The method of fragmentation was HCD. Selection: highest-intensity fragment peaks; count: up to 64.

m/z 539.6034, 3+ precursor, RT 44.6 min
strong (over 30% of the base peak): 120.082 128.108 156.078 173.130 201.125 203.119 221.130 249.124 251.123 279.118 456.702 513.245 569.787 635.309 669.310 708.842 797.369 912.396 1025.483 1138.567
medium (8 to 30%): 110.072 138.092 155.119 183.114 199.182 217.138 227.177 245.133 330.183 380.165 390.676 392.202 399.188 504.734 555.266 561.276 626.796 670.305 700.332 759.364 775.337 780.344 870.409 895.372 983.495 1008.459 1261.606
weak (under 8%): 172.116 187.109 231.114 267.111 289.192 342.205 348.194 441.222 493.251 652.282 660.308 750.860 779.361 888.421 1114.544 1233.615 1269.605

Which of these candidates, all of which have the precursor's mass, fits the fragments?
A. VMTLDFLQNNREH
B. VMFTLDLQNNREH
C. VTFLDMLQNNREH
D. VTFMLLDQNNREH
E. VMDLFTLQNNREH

Choose D, VTFMLLDQNNREH. Ion types: b and y; matched: 8 for A, 12 for B, 12 for C, 18 for D and 8 for E.

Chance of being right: 99%
Peaks accounted for: imm(H) at 110.072; imm(F) at 120.082; y1 at 156.078; a2 at 173.130; b2-H2O at 183.114; internal-LL-CO at 199.182; b2 at 201.125; internal-ML-CO at 217.138; internal-TF-CO at 221.130; internal-LL at 227.177; internal-TF-H2O at 231.114; internal-ML at 245.133; internal-TF at 249.124; internal-FM-CO at 251.123; y2-H2O at 267.111; internal-FM at 279.118; b3-H2O at 330.183; internal-LLD at 342.205; b3 at 348.194; internal-TFM at 380.165; y6-NH3^2 at 390.676; internal-FML at 392.202; y6^2 at 399.188; y3 at 441.222; y7^2 at 456.702; internal-TFML at 493.251; y8-NH3^2 at 504.734; y8^2 at 513.245; y4 at 555.266; y9-NH3^2 at 561.276; y9^2 at 569.787; y10-NH3^2 at 626.796; y10^2 at 635.309; y5-NH3 at 652.282; y5 at 669.310; y11-NH3^2 at 700.332; y11^2 at 708.842; y12-NH3^2 at 750.860; y12^2 at 759.364; y6-H2O at 779.361; y6-NH3 at 780.344; y6 at 797.369; y7-NH3 at 895.372; y7 at 912.396; y8-NH3 at 1008.459; y8 at 1025.483; y9 at 1138.567; y10 at 1269.605